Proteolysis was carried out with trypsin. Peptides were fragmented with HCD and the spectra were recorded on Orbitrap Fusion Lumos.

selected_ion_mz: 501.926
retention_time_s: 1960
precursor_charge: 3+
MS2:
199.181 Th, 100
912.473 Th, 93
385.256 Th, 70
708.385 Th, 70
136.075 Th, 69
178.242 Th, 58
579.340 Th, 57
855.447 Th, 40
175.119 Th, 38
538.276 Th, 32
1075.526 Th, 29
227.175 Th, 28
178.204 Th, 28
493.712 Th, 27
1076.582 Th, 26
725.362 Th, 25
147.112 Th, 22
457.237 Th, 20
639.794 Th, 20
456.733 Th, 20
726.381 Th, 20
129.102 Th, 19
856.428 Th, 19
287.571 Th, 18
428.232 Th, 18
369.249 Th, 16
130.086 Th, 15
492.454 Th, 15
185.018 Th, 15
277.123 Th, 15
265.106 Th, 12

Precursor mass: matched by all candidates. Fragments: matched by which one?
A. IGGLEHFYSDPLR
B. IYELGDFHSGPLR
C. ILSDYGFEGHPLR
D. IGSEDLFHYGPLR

Answer: C
For the b and y ions, the match counts are 2 for A, 2 for B, 11 for C and 2 for D.

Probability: 0.99
Assigned peaks: 199.18: a2; 912.47: y8; 385.26: y3; 708.39: y6; 136.08: imm Y; 579.34: y5; 855.45: y7; 175.12: y1; 538.28: y9^2; 1075.53: y9; 227.18: b2; 457.24: y8^2 M+1; 456.73: y8^2; 428.23: y7^2